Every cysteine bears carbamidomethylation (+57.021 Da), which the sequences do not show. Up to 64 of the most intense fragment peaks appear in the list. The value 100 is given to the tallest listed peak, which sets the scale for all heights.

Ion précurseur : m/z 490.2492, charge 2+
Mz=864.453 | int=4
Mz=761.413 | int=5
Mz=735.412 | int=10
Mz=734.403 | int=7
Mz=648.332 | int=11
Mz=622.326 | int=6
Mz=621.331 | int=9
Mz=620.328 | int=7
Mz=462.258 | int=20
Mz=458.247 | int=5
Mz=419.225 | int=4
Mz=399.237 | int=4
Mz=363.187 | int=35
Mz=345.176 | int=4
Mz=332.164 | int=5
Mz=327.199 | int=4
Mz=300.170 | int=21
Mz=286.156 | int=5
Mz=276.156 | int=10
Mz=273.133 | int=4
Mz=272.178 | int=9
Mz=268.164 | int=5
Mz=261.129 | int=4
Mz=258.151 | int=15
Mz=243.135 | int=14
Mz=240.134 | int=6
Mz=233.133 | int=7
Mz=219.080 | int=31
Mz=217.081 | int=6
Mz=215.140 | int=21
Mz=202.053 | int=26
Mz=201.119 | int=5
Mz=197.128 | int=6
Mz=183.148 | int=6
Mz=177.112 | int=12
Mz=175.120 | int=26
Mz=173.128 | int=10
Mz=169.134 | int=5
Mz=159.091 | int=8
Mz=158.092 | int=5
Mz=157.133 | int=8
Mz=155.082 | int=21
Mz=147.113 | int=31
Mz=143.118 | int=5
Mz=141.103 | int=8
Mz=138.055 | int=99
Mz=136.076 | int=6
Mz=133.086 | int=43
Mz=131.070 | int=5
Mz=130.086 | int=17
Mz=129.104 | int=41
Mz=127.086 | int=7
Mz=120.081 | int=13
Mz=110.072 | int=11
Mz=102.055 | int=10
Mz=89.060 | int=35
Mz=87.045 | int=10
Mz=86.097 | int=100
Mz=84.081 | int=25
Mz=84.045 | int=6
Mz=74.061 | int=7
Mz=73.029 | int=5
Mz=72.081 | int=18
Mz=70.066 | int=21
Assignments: {"72.081": "immonium V", "84.045": "immonium E-H2O", "84.081": "immonium K-NH3", "86.097": "immonium L/I", "102.055": "immonium E", "130.086": "y1-NH3", "147.113": "y1", "155.082": "b2-CH4SO", "159.091": "immonium W", "219.080": "b2", "268.164": "b3-CH4SO", "276.156": "y2", "332.164": "b3", "345.176": "y3-H2O", "363.187": "y3", "399.237": "int. LWV", "458.247": "prec-CH4SO++", "462.258": "y4", "648.332": "y5", "761.413": "y6"}
Plausible peptides:
#1 AM[Oxidation]LWVSEK (confidence 0.99)
Formula: C44H70N10O13S
Intensity explained: 39%
Bonds covered: 6 of 7
Source protein: ATP-dependent 6-phosphofructokinase, liver type (Pfkl, P12382)
Observed mass: 978.484 Da
Residues the ladder does not order: A1-M2

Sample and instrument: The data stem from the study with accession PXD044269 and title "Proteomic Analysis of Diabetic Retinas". Organism(s): Mus musculus. The study asks how diabetes changes the retinal proteome and O-glycoproteome in mice. Retinas from streptozotocin-induced diabetic and vehicle-treated control mice were taken 12 weeks after injection and analysed by global GeLC-MS/MS proteomics, with a separate O-glycan enriched workflow. Digestion: trypsin. The fragmentation method was HCD, and the measurements were made on LTQ Orbitrap Velos.